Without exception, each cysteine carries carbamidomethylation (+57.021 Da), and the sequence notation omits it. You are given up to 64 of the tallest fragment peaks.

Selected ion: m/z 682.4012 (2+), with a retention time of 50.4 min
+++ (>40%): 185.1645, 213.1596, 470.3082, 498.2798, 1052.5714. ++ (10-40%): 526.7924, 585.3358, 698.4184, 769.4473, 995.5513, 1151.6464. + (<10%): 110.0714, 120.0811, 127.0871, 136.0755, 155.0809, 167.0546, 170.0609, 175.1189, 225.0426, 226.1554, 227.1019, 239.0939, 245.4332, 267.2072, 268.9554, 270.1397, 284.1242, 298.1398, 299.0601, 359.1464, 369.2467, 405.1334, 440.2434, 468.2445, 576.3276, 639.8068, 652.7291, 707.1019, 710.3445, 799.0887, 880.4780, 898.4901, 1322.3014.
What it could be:
- LVVGPQ[Deamidated]ALDPVVR [99%]
Modifications: deamidation on Q6
Monoisotopic mass: 1362.7871 Da
Error: +0.5 ppm
Organism: Homo sapiens
Precursor neutral mass: 1362.788 Da
Fragment ions: 127.0871 is GP-CO internal; 155.0809 is GP internal; 175.1189 is y1+; 185.1645 is a2+; 213.1596 is b2+; 227.1019 is PQ[Deamidated] internal; 284.1242 is GPQ[Deamidated] internal; 298.1398 is PQ[Deamidated]A internal; 369.2467 is b4+; 470.3082 is y4+; 498.2798 is y9++; 526.7924 is y10++; 576.3276 is y11++; 585.3358 is y5+; 698.4184 is y6+; 898.4901 is y8+; 995.5513 is y9+; 1052.5714 is y10+; 1151.6464 is y11+

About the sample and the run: Material from Homo sapiens was analysed. The technique used to fragment the peptides was HCD.